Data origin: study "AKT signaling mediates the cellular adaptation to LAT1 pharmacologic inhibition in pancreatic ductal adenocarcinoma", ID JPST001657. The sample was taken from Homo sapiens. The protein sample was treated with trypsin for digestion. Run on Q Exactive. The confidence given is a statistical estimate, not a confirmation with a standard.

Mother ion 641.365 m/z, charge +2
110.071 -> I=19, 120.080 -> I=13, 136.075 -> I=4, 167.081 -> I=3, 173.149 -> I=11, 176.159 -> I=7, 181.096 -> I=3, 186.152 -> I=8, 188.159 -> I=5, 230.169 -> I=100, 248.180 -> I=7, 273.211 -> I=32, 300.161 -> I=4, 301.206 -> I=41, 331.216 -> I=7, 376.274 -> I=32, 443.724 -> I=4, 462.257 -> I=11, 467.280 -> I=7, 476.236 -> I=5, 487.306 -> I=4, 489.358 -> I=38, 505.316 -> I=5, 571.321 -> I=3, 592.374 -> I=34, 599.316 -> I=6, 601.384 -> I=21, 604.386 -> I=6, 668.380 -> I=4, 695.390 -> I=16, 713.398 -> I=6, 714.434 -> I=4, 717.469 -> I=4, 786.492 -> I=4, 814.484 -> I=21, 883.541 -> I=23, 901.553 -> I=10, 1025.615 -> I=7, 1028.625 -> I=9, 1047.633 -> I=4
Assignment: [TMT6plex]-APS[Phospho]LDIK[TMT6plex] - near certain
Mods: a TMT 6/10/11-plex tag on the N-terminus, phosphorylation on S3 and a TMT 6/10/11-plex tag on K7
Intensity explained: 61%
Bonds covered: 5 of 6
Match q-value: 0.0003
Protein: Neuroblast differentiation-associated protein AHNAK (AHNAK, Q09666)
Taxon: Homo sapiens
Order not fixed by the main ion series: P2-S3
Marked peaks: tag ion (230.17), a1 (273.21), b1 (301.21), y1 (376.27), b3-98 (467.28), y2 (489.36), precursor-98^2 (592.37), y3 (604.39), b5-98 (695.39), y4 (717.47), y5-98 (786.49), y6-98 (883.54)